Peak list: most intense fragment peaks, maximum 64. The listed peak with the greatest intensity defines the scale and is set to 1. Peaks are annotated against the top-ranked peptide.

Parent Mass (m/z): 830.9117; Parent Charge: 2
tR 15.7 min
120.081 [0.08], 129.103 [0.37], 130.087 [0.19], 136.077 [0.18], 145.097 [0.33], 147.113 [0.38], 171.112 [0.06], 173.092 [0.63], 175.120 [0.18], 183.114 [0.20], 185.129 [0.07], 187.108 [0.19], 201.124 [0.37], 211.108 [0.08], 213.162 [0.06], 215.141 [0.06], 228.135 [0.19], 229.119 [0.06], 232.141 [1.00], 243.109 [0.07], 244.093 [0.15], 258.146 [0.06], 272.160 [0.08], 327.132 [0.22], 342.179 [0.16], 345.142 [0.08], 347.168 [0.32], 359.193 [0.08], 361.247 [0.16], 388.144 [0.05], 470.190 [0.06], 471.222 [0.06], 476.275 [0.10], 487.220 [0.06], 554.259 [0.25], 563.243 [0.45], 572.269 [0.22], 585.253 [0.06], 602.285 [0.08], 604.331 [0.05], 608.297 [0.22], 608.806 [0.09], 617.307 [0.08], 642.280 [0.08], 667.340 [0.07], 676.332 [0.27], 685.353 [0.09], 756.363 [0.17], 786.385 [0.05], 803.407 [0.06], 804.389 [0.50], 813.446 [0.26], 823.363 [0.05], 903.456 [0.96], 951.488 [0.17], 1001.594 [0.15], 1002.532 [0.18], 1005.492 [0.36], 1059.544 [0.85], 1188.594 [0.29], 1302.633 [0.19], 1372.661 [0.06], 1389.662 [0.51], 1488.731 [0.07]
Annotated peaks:
175.120 y1 +R
232.141 y2 +G
347.168 y3 +N[+0.9840]
563.243 y5 +SE
676.332 y6 +I
804.389 y7 +Q
903.456 y8 +V
1002.532 y9 +V
1059.544 y10 +G
1188.594 y11 +E
1302.633 y12 +N
1389.662 y13 +S
1488.731 y14 +V
173.092 b2 +TA
272.160 b3 +V
359.193 b4 +S
602.285 b6 +NE
786.385 y7-H2O
585.253 b6-NH3
642.280 b7-NH3
145.097 a2
171.112 int(AV)
183.114 int(IS-H2O)
187.108 int(VS)
201.124 int(IS)
228.135 int(VQ)
244.093 int(NE)
258.146 int(AVS)
388.144 int(SNEG)
Peptide matches: {"TAVSNEGVVQISEN[+0.9840]GR": "99%"}
Modifications: deamidation on N14
Chemical formula: C67H113N21O28
Precursor error: +1.5 ppm
Explained intensity: 63%
Backbone bonds with an ion: 13 of 15
Precursor neutral mass: 1659.809 Da
Order not shown by the fragments: T1-A2, S12-E13

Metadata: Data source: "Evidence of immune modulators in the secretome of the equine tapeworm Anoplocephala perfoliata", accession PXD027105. Adult equine tapeworms were maintained in vitro and their secretome was fractionated by size exclusion chromatography into extracellular vesicles (EVs) and EV-depleted excretory-secretory products (ESP). Proteomics profiled whole EVs, trypsin-shaved EV surface proteins and EV-depleted ESP to identify putative immune modulators, searched against a new de novo transcriptome. Experimental condition: organism: Anoplocephala perfoliata; material: excretory-secretory products (culture supernatant of adult worms); medium: supplemented DMEM; time: 5 h in vitro maintenance. Digest: trypsin. MS used: Q Exactive HF.